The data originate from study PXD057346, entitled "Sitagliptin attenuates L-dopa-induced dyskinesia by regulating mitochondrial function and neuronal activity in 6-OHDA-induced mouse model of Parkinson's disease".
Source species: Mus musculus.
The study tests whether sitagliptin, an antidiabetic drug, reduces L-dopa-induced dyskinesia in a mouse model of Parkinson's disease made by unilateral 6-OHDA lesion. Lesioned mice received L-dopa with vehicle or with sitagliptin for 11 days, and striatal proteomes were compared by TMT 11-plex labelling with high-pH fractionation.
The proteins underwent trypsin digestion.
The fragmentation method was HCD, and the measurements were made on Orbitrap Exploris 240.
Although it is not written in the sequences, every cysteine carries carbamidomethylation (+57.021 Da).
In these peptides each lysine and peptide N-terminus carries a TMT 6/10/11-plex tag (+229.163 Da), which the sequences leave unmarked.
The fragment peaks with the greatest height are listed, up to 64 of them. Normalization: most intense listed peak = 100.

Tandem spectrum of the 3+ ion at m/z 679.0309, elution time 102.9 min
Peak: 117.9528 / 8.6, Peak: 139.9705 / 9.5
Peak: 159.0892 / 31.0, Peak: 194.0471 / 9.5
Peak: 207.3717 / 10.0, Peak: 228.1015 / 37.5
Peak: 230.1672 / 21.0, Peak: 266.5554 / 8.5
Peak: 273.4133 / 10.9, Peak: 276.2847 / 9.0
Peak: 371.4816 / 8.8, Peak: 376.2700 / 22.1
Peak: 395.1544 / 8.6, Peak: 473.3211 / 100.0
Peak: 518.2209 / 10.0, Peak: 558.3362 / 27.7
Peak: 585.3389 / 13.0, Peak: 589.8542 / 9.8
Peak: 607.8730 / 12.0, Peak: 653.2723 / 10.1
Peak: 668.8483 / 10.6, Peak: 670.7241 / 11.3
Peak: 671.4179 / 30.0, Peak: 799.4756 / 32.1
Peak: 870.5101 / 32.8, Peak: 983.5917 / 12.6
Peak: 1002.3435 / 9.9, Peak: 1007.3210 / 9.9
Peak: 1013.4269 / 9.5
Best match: INTLQAIWMM(+15.99)DPK - 55%; INTLQAIWM(+15.99)MDPK - 45%
Taxon: Mus musculus
Peak annotations under the best match: y1+ (376.2700), y2+ (473.3211), b3+ (558.3362), b4+ (671.4179), b5+ (799.4756), b6+ (870.5101), b7+ (983.5917), immonium W (159.0892), intact tag (230.1672)